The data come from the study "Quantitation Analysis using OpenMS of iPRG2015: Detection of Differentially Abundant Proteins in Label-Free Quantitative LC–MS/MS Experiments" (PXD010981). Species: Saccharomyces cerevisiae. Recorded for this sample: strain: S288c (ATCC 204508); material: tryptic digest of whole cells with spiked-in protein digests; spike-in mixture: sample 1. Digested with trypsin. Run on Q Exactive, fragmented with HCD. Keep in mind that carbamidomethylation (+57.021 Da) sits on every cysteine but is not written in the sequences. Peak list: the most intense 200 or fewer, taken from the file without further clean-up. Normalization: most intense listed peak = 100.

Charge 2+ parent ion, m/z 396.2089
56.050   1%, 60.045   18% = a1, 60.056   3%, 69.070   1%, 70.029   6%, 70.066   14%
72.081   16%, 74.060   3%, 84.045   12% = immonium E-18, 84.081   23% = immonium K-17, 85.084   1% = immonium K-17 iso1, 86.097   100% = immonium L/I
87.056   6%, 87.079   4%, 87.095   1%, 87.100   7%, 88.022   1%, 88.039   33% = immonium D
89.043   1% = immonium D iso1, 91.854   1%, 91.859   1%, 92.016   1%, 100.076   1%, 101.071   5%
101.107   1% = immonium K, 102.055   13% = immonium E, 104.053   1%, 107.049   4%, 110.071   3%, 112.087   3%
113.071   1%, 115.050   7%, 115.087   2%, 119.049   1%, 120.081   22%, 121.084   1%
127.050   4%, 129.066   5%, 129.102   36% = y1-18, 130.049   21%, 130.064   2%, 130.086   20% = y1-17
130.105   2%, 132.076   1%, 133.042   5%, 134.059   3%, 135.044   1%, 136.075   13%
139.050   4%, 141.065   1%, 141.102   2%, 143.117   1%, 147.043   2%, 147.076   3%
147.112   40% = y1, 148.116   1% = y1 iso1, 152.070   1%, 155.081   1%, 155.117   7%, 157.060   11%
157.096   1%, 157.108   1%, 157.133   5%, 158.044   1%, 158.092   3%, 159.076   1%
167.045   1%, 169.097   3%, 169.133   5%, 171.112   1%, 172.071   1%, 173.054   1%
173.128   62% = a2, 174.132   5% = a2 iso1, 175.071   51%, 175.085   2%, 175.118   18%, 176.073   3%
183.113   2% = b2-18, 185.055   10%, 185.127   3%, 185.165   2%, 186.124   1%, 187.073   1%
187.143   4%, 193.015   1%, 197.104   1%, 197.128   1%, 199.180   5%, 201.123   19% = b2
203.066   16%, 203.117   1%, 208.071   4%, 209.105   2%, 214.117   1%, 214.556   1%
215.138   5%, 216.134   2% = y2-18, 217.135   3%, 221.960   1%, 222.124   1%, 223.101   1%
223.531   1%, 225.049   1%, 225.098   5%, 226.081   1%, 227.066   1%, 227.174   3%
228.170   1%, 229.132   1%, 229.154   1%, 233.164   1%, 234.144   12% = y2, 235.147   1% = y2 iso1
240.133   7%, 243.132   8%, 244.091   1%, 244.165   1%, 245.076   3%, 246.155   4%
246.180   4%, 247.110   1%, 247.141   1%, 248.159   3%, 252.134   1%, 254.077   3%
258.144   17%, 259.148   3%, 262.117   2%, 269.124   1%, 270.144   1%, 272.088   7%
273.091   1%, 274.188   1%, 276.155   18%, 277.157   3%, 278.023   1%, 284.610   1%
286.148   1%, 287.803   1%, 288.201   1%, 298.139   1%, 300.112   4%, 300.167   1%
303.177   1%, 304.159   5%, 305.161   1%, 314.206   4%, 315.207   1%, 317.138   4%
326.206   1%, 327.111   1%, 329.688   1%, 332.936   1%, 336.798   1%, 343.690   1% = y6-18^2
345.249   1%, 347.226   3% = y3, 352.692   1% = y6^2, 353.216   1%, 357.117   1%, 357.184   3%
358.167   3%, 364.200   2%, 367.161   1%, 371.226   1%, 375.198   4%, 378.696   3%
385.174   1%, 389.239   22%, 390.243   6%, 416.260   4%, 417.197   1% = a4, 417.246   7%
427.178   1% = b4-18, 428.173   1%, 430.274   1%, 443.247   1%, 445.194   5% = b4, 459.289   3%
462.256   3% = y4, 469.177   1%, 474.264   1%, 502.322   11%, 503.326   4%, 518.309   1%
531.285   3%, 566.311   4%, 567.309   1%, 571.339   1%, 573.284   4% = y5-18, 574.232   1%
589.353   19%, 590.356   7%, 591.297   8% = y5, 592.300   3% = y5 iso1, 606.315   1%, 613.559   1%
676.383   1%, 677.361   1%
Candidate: SLEDISK
Conf.: probable
Precursor error: -5.0 ppm
Intensity explained: 40%
Cleavages seen: 6 of 6
Source protein: Conserved oligomeric Golgi complex subunit 6 (COG6, P53959)
Residues: 548-554
Protein's organism: Saccharomyces cerevisiae
Order not shown by the fragments: none
Probably co-isolated: DSSLLEK, charge 2, m/z 396.21; its peaks: 203.066 is b2; 276.155 is y2; 389.239 is y3; 502.322 is y4; 589.353 is y5; 676.383 is y6